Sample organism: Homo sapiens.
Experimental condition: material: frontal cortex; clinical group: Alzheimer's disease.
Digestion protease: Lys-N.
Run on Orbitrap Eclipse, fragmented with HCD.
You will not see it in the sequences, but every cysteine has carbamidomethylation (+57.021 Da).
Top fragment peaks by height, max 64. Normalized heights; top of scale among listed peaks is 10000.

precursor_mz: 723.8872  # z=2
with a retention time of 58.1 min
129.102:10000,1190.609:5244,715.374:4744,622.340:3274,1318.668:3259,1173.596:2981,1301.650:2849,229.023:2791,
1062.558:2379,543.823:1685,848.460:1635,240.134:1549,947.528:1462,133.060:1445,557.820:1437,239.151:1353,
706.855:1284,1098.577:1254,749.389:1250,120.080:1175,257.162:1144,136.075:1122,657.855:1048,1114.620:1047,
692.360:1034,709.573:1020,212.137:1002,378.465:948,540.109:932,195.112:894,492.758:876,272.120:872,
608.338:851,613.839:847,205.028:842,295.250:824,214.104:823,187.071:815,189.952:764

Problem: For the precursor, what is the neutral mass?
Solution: The m/z less the proton mass (1.00728), all multiplied by 2, is 1445.760 Da.

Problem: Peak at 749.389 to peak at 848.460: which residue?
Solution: Gap: 99.071 | Match: valine (V) | Residue mass: 99.068

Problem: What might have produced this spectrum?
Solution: KQQDVVRFLEAN (confidence 0.99)

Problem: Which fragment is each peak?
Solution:
133.060	y1
749.389	y6
848.460	y7
947.528	y8
1062.558	y9
1190.609	y10
1318.668	y11
257.162	b2
1114.620	b9
557.820	b9++
622.340	b10++
657.855	b11++
187.071	y2-NH3
1173.596	y10-NH3
1301.650	y11-NH3
239.151	b2-H2O
240.134	b2-NH3
715.374	p-NH3++
120.080	imm F

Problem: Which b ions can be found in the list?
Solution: b2, b9, b10 and b11.

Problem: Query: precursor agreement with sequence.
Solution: Taking 723.8886 as the calculated m/z, the error equals -2.0 ppm.